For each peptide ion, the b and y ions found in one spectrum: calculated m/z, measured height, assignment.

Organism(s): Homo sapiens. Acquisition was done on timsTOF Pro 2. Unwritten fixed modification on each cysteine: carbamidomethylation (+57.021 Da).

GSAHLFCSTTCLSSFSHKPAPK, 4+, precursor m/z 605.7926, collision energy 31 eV
244.166;46 = y(2)
387.174;100 = b(7)++
412.255;74 = y(4)
466.241;61 = b(5)
540.350;64 = y(5)
543.291;90 = y(10)++
599.833;62 = y(11)++
613.309;84 = b(6)
677.409;55 = y(6)
679.848;73 = y(12)++
711.811;51 = b(13)++
730.372;64 = y(13)++
764.441;52 = y(7)
773.340;47 = b(7)
780.896;78 = y(14)++
860.372;62 = b(8)
911.510;78 = y(8)
961.420;39 = b(9)
998.542;95 = y(9)
1085.574;66 = y(10)

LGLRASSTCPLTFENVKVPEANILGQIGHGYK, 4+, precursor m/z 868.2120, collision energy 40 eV
337.685;74 = y(6)++
367.198;74 = y(3)
430.225;96 = y(8)++
473.742;100 = b(9)++
486.767;67 = y(9)++
504.257;56 = y(4)
511.335;65 = b(5)
543.309;76 = y(10)++
561.278;26 = y(5)
578.811;90 = b(11)++
598.367;52 = b(6)
629.335;68 = b(12)++
674.362;44 = y(6)
685.399;49 = b(7)
767.390;63 = b(14)++
786.447;80 = b(8)
802.421;45 = y(7)
824.412;52 = b(15)++
859.442;26 = y(8)
862.478;83 = y(16)++
937.993;47 = b(17)++
946.477;50 = b(9)
972.526;98 = y(9)
987.527;31 = b(18)++
1033.555;78 = y(19)++
1085.610;45 = y(10)
1100.575;25 = b(20)++
1107.089;76 = y(20)++
1136.094;70 = b(21)++
1156.614;60 = b(11)
1157.613;93 = y(21)++
1193.115;63 = b(22)++
1199.653;60 = y(11)
1249.657;58 = b(23)++
1262.682;65 = y(23)++
1306.199;41 = b(24)++
1398.739;37 = b(26)++
1404.730;27 = b(13)
1496.786;47 = y(14)
1595.854;39 = y(15)

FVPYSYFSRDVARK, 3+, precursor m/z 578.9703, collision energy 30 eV
247.144;21 = b(2)
374.251;14 = y(3)
473.319;10 = y(4)
489.778;9 = y(8)++
507.260;10 = b(4)
571.309;21 = y(9)++
574.282;7 = b(9)++
588.346;13 = y(5)
614.825;31 = y(10)++
681.330;12 = b(11)++
696.357;43 = y(11)++
716.848;19 = b(12)++
744.883;100 = y(12)++
794.418;25 = y(13)++

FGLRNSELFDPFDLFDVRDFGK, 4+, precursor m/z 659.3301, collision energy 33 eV
351.203;64 = y(3)
361.203;69 = y(6)++
492.251;51 = y(8)++
532.780;80 = b(9)++
590.293;72 = b(10)++
638.820;100 = b(11)++
675.357;16 = b(6)
721.399;40 = y(6)
728.367;46 = y(12)++
785.880;77 = y(13)++
804.400;53 = b(7)
917.484;39 = b(8)
983.495;34 = y(8)
1096.579;50 = y(9)
1179.579;31 = b(10)
1211.605;31 = y(10)

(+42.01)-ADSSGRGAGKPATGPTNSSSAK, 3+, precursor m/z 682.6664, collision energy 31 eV
559.278;100 = y(12)++
791.389;79 = y(8)
848.411;26 = y(9)
929.444;47 = b(10)
1020.496;59 = y(11)

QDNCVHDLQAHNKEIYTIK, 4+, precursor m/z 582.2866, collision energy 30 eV
260.197;73 = y(2)
358.136;67 = b(3)
361.245;56 = y(3)
377.650;65 = b(6)++
504.790;6 = y(8)++
518.166;41 = b(4)
524.308;53 = y(4)
573.319;40 = y(9)++
591.254;45 = b(10)++
608.838;59 = y(10)++
617.235;31 = b(5)
637.392;98 = y(5)
672.867;100 = y(11)++
716.805;66 = b(12)++
729.409;99 = y(12)++
766.435;56 = y(6)
786.923;98 = y(13)++
855.452;35 = y(14)++
894.529;36 = y(7)
904.986;60 = y(15)++
982.405;11 = b(8)
983.447;25 = b(16)++
985.002;66 = y(16)++
1008.572;77 = y(8)
1145.631;43 = y(9)
1216.668;14 = y(10)
1344.727;24 = y(11)

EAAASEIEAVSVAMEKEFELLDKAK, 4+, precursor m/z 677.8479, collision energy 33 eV
343.161;39 = b(4)
461.272;41 = y(4)
546.800;58 = y(9)++
559.236;44 = b(6)
574.356;12 = y(5)
610.848;100 = y(10)++
672.320;39 = b(7)
675.369;37 = y(11)++
687.440;36 = y(6)
740.889;48 = y(12)++
776.408;36 = y(13)++
801.362;73 = b(8)
816.483;16 = y(7)
825.942;50 = y(14)++
869.458;66 = y(15)++
872.400;42 = b(9)
873.417;26 = b(17)++
918.992;41 = y(16)++
954.511;53 = y(17)++
963.551;29 = y(8)
971.468;20 = b(10)
1011.472;44 = b(19)++
1019.032;55 = y(18)++
1075.574;55 = y(19)++
1092.594;30 = y(9)
1219.130;45 = y(22)++
1220.688;38 = y(10)
1349.731;24 = y(11)
1480.772;11 = y(12)

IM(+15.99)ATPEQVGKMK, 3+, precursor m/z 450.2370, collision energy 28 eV
332.164;43 = b(3)
406.248;38 = y(3)
433.212;51 = b(4)
458.750;100 = y(8)++
463.270;96 = y(4)
509.273;84 = y(9)++
530.264;54 = b(5)
562.338;74 = y(5)
659.307;62 = b(6)
690.397;96 = y(6)
819.439;19 = y(7)
886.434;32 = b(8)
916.492;52 = y(8)
1017.540;36 = y(9)
1088.577;48 = y(10)